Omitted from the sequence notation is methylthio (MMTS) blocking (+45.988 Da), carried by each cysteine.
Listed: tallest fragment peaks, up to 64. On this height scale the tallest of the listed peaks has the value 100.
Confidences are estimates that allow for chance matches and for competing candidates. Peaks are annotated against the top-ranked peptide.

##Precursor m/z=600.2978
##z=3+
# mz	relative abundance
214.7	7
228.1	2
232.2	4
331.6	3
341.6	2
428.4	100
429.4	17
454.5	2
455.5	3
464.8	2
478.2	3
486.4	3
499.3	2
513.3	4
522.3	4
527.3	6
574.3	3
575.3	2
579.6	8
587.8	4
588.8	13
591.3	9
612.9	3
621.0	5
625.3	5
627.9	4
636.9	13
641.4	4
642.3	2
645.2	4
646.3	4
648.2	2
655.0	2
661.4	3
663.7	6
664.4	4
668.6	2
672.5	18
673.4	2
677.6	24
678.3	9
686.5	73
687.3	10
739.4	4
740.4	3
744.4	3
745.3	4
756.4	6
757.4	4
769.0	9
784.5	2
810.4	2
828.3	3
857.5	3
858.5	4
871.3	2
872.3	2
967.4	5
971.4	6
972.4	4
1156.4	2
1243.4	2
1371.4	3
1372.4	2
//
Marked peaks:
- y(4)++, 214.7
- y(2), 232.2
- y(4), 428.4
- y(4) isotope, 429.4
- b(9)++, 522.3
- y(5), 527.3
- y(11)++, 587.8
- b(5), 625.3
- b(11)++, 636.9
- y(6), 641.4
- y(6) isotope, 642.3
- y(12)++, 661.4
- b(12)-H2O++, 677.6
- b(12)++, 686.5
- y(7)-NH3, 739.4
- y(7), 756.4
- y(7) isotope, 757.4
- b(14)++, 784.5
- y(8)-NH3, 810.4
- b(7), 871.3
Potential peptides:
1. SKVYFDMTADNVPVGR 0.99
Modified residues: none; Precursor mass error: -0.2 ppm; Explained intensity: 60%; Bond coverage: 8 of 15; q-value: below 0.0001; Precursor neutral mass: 1797.872 Da; Order not fixed by the main ion series: S1-Y4, D6-M7, T8-A9, P13-V14, G15-R16

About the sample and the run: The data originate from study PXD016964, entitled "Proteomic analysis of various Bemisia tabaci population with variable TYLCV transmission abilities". The sample material stems from Bemisia tabaci. Sample details: material: whole adult insects; medium: cotton seedlings. Proteins were proteolysed with trypsin. The instrument used was LTQ Orbitrap Velos. Low-resolution MS/MS; allow 0.5 m/z on fragment masses.